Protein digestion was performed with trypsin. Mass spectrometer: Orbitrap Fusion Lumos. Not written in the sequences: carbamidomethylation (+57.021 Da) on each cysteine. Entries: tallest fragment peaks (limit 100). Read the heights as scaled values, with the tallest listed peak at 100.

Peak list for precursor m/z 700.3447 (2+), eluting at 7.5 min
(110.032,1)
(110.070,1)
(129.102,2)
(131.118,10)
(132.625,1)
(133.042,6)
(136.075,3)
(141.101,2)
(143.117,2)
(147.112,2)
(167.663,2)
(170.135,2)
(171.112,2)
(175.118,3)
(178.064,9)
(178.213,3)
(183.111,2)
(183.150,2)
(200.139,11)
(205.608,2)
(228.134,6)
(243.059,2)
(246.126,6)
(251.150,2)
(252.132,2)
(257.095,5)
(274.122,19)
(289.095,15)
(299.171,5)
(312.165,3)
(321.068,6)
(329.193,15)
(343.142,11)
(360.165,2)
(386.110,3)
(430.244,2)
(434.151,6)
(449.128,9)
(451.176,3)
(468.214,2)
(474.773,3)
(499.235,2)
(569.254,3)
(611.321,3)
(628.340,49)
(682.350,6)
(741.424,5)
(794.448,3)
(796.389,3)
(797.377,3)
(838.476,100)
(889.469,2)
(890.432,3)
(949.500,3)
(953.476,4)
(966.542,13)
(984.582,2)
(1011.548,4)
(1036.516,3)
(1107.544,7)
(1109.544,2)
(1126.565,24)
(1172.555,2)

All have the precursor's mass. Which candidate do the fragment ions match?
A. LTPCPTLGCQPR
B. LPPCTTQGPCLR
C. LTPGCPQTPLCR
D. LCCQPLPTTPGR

Choice D (LCCQPLPTTPGR). Per candidate, the matched b and y ions number 1 for A, 1 for B, 1 for C and 10 for D.

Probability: 99%
Peak assignments:
- 133.042: imm(C(cam))
- 175.118: y1
- 246.126: a2
- 274.122: b2
- 289.095: internal CQ
- 312.165: y3-17
- 321.068: internal CC
- 329.193: y3
- 430.244: y4
- 434.151: b3
- 449.128: internal CCQ
- 499.235: internal CQPL
- 628.340: y6
- 741.424: y7
- 838.476: y8
- 949.500: y9-17
- 966.542: y9
- 1109.544: y10-17
- 1126.565: y10